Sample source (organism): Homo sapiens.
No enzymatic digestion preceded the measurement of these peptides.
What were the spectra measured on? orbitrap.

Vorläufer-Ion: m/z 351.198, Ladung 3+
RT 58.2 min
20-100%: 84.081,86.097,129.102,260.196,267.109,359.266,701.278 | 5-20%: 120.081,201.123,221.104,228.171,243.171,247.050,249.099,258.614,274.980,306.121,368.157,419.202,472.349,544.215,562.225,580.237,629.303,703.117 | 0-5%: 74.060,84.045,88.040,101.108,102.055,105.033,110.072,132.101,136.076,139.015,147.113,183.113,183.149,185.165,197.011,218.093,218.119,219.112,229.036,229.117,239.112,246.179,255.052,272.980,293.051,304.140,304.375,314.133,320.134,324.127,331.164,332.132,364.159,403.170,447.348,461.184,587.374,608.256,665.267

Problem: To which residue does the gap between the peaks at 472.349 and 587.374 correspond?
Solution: Measured gap 115.025 versus residue mass 115.027: a match to aspartate (D).

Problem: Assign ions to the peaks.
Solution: imm(T) at 74.060, imm(E-H2O) at 84.045, imm(K-NH3) at 84.081, imm(L/I) at 86.097, imm(D) at 88.040, imm(K) at 101.108, a1 at 102.055, imm(H) at 110.072, y1 at 132.101, DI-CO internal at 201.123, VK internal at 228.171, DI internal at 229.117, a2 at 239.112, y2-NH3 at 243.171, b2-H2O at 249.099, y2 at 260.196, b2 at 267.109, TPD internal at 314.133, y3 at 359.266, b3 at 368.157, y4 at 472.349, b5-H2O at 562.225, b5 at 580.237, y5 at 587.374

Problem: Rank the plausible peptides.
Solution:
1) EHTPDIVKL, 0.99

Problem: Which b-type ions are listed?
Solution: b2, b3 and b5.

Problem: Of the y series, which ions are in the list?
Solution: y1, y2, y3, y4 and y5.

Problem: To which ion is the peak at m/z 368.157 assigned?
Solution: m/z: 368.157 | Ion: b3 | Description: the first 3 residues (EHT), charge 1+